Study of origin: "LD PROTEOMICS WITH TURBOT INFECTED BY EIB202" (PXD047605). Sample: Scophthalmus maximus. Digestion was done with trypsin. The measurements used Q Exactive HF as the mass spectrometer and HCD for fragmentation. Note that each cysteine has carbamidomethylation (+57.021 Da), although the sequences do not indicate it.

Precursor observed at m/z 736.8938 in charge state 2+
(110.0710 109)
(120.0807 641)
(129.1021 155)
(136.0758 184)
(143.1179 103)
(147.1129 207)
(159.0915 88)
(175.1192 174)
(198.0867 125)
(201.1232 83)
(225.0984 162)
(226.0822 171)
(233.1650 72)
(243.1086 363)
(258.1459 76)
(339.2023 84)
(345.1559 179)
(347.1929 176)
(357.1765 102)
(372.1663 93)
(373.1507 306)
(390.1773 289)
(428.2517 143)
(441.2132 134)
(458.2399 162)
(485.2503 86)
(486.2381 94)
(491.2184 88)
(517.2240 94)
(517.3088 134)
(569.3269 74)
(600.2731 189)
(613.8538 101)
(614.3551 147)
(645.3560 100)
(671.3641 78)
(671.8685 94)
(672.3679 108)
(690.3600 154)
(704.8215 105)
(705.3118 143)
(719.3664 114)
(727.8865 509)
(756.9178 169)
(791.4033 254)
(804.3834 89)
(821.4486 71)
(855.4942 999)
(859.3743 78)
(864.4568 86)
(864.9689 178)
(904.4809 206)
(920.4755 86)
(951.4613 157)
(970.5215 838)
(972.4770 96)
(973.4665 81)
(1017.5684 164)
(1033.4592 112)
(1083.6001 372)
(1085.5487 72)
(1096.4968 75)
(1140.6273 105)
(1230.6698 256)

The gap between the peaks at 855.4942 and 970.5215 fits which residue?
Here the gap is 115.0273, a match for aspartate (D) with its residue mass of 115.0269.

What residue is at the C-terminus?
The residue is lysine (K).

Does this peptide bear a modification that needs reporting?
No, nothing to report.

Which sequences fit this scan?
QNFIDPLQAVAEK - 0.99

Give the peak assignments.
y8+ (855.4942), y9+ (970.5215), imm(F) (120.0807), precursor-H2O++ (727.8865), y10+ (1083.6001), b2+ (243.1086), b3-NH3+ (373.1507), b3+ (390.1773), y11+ (1230.6698), y1+ (147.1129), b5-H2O+ (600.2731), y3+ (347.1929), b2-NH3+ (226.0822), b2-H2O+ (225.0984), y1-H2O+ (129.1021), y8++ (428.2517), y6+ (645.3560), b4-NH3+ (486.2381), b3-H2O+ (372.1663), b4-H2O+ (485.2503), int PLQ (339.2023), y2-H2O+ (258.1459)

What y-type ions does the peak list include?
y1, y3, y6, y8, y9, y10 and y11.